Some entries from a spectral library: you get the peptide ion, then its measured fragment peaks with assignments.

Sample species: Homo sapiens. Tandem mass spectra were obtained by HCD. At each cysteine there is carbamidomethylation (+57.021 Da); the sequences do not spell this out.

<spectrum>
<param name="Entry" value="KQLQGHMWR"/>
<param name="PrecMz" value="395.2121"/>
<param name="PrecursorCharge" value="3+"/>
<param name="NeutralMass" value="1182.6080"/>
<mass>110.072 112.076 112.088 129.066 129.103 131.118 141.067 158.093 159.093 167.094 175.120 178.062 186.089 193.109 195.089 196.146 197.130 205.098 212.142 214.156 222.126 224.141 225.125 239.151 240.135 242.151 269.108 278.127 290.134 306.122 315.155 318.128 324.187 326.133 343.665 344.172 352.199 353.183 353.222 361.157 361.201 370.249 398.689 409.168 437.165 475.217 492.242 494.242 502.237 519.270 519.758 520.266 530.238 538.302 547.264 580.349 629.302 640.273 675.369 678.310 686.323 796.375 797.357 814.381</mass>
<y>0.43 0.02 0.02 0.07 0.48 0.05 0.02 0.07 0.03 0.13 0.50 0.03 0.02 0.03 0.10 0.24 0.23 0.03 0.02 0.14 0.05 0.20 0.13 0.05 0.14 0.13 0.03 0.06 0.03 0.11 0.07 0.06 0.03 0.03 0.02 0.09 0.03 0.06 0.05 0.02 0.61 0.03 0.07 0.02 0.02 0.06 1.00 0.06 0.03 0.20 0.08 0.08 0.03 0.07 0.13 0.06 0.23 0.02 0.03 0.03 0.74 0.03 0.18 0.30</y>
<label>"imm. H" "" "imm. R-NH3" "" "" "" "" "y1-NH3" "imm. W" "GH-CO internal" "y1" "" "QG internal" "" "GH internal" "" "" "" "" "QL-CO internal" "" "" "" "b2-H2O" "b2-NH3" "QL internal" "HM internal" "" "MW-CO internal" "" "y4^2" "MW internal" "" "GHM internal" "y5^2" "y2-NH3" "" "" "b3-NH3" "" "y2" "b3" "" "" "" "y3-NH3" "y3" "" "" "" "y8-NH3^2" "" "" "b5-NH3" "" "" "y4" "" "" "" "y5" "" "y6-NH3" "y6"</label>
</spectrum>
Posterior probability: 0.99

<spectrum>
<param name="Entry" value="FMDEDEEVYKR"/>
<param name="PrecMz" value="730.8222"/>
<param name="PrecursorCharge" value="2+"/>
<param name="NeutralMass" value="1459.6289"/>
<mass>102.055 103.054 104.053 120.081 120.089 127.087 129.102 132.081 136.075 147.112 158.096 175.119 183.111 199.071 203.118 217.081 219.081 241.082 245.076 247.074 249.061 251.121 253.117 259.092 262.089 266.313 279.116 303.214 331.491 358.545 360.103 374.117 394.141 407.730 466.276 469.728 491.140 495.190 523.184 525.249 534.253 565.343 583.249 591.768 610.594 638.208 650.135 657.284 694.387 709.343 709.834 721.814 722.312 823.430 825.409 921.421 938.456 1049.486 1051.490 1067.497 1164.505 1182.526 1313.571 1314.558</mass>
<y>0.04 0.02 0.03 0.70 0.03 0.07 0.13 0.01 0.09 0.02 0.06 0.34 0.02 0.02 1.00 0.06 0.02 0.03 0.14 0.09 0.02 0.99 0.02 0.03 0.02 0.02 0.17 0.08 0.02 0.02 0.06 0.02 0.16 0.01 0.24 0.02 0.03 0.02 0.03 0.06 0.09 0.17 0.02 0.26 0.02 0.02 0.01 0.19 0.16 0.02 0.02 0.02 0.03 0.24 0.02 0.02 0.31 0.02 0.02 0.22 0.07 0.77 0.10 0.06</y>
<label>"imm. E" "" "imm. M" "imm. F" "" "" "" "" "imm. Y" "" "" "y1" "" "" "" "DE-CO internal" "MD-CO internal" "EE-H2O internal" "DE internal" "MD internal" "" "a2" "" "EE internal" "" "" "b2" "y2" "" "" "DED internal" "EDE internal" "b3" "" "y3" "y7^2" "MDED internal" "a4" "b4" "y8-H2O^2" "y8^2" "y4" "y9-NH3^2" "y9^2" "" "b5" "" "y10^2" "y5" "" "" "precursor-H2O^2" "precursor-NH3^2" "y6" "" "y7-NH3" "y7" "y8-H2O" "" "y8" "y9-H2O" "y9" "y10" ""</label>
</spectrum>
Posterior probability: 0.99

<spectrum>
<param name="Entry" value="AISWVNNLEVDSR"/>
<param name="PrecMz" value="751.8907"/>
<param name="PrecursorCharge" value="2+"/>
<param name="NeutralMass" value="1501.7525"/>
<mass>110.073 110.860 115.447 120.076 120.083 125.638 126.633 129.105 130.068 132.084 136.078 147.115 155.085 157.136 159.083 159.094 175.122 185.132 198.452 201.126 203.087 227.106 246.127 262.154 274.122 278.025 377.186 605.301 606.316 660.378 702.406 709.359 832.457 855.073 860.482 934.694 946.477 1001.876 1045.540 1046.562 1083.507 1250.391 1318.661</mass>
<y>0.26 0.08 0.07 0.07 0.78 0.07 0.08 0.28 0.11 0.10 0.29 0.14 0.10 0.34 0.10 0.93 0.28 0.21 0.11 0.19 0.12 0.17 0.22 0.78 0.60 0.14 0.21 0.34 0.57 0.19 0.22 0.18 0.22 0.15 0.17 0.18 1.00 0.17 0.63 0.29 0.16 0.18 0.30</y>
<label>"" "" "" "" "" "" "" "" "" "" "" "" "" "a2" "" "imm. W" "y1" "b2" "" "IS internal" "" "" "SW-CO internal" "y2" "SW internal" "" "y3" "y5" "" "" "" "" "" "" "" "" "y8" "" "y9" "" "" "" "y11"</label>
</spectrum>
Posterior probability: 0.99

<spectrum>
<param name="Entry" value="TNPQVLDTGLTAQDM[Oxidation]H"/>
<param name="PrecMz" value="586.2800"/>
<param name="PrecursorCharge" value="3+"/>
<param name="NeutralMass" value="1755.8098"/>
<mass>110.072 113.035 115.087 122.082 129.066 129.102 130.086 136.076 143.118 145.097 147.113 156.077 157.134 171.077 173.092 181.061 185.129 187.144 197.128 198.087 199.071 213.992 215.141 216.098 217.082 226.118 229.118 239.113 255.018 272.171 273.030 274.014 284.009 285.100 303.112 325.187 354.140 418.140 424.183 438.272 454.302 464.188 465.174 496.990 523.251 528.184 529.172 540.280 546.198 553.234 553.308 554.303 617.233 636.340 654.278 693.358 712.372 718.279 727.338 828.459 840.426 908.457 926.460 988.537</mass>
<y>0.23 0.13 0.07 0.07 0.25 0.26 0.07 0.07 0.07 0.21 0.13 0.45 0.22 0.15 0.13 0.14 0.07 0.08 0.06 0.07 0.22 0.08 0.06 0.56 0.06 1.00 0.12 0.19 0.08 0.13 0.06 0.20 0.29 0.17 0.35 0.58 0.16 0.30 0.12 0.14 0.15 0.14 0.28 0.07 0.16 0.26 0.37 0.25 0.20 0.19 0.30 0.12 0.53 0.07 0.26 0.07 0.07 0.56 0.24 0.07 0.06 0.13 0.14 0.07</y>
<label>"imm. H" "" "" "" "" "" "" "" "" "" "" "y1" "" "" "" "" "" "" "" "b2-H2O" "b2-NH3" "" "" "b2" "" "" "" "y2-CH4SO" "" "" "" "" "" "y2-H2O" "y2" "PQV internal" "y3-CH4SO" "y3" "b4-NH3" "PQVL internal" "" "" "" "" "b5-NH3" "y4-H2O" "y4-NH3" "b5" "y4" "y5-CH4SO" "" "" "y5" "b6-NH3" "" "" "" "y6" "" "" "" "b9-H2O" "b9" ""</label>
</spectrum>
Posterior probability: 0.99